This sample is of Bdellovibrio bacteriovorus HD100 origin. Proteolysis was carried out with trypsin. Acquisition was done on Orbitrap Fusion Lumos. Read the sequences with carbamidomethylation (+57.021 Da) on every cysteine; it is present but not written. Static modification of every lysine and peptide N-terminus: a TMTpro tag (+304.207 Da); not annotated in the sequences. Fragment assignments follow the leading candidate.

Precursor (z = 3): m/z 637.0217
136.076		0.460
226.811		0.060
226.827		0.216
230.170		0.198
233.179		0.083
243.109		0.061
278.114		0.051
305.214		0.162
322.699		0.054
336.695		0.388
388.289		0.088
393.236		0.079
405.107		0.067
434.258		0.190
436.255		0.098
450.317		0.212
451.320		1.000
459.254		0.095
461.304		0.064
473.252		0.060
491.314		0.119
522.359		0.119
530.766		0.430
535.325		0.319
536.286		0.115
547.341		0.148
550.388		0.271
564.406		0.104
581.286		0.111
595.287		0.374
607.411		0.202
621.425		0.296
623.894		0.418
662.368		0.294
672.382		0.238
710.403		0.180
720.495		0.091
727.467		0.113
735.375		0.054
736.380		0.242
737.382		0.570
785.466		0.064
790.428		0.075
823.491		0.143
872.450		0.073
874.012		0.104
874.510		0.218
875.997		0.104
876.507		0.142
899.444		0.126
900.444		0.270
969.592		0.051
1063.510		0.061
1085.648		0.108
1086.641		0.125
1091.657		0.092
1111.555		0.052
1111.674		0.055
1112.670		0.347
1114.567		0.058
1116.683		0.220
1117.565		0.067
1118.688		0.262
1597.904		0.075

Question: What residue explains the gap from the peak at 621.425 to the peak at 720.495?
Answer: A residue mass of 99.068, that of valine (V), matches the observed gap of 99.070.

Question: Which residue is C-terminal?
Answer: K = lysine.

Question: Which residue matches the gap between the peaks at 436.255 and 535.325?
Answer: The peaks are 99.070 apart, matching valine (V) with residue mass 99.068.

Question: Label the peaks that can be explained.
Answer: 451.320 -> y1 +K | 550.388 -> y2 +V | 621.425 -> y3 +A | 720.495 -> y4 +V | 436.255 -> b1 +M | 535.325 -> b2 +V | 672.382 -> b3 +H | 336.695 -> b3^2+ | 785.466 -> b4 +L | 393.236 -> b4^2+ | 473.252 -> b5^2+ +C | 530.766 -> b6^2+ +D | 595.287 -> b7^2+ +E | 405.107 -> int. CDE | 305.214 -> cleaved tag

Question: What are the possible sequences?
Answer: MVHLCDEVAVK
Certainty: firm, 99%
Another precursor seems to contribute: SVMDYYNQGVK/3 at m/z 638.01, with 491.314 -> b2 | 607.411 -> y3 | 737.382 -> b4 | 900.444 -> b5 | 1063.510 -> b6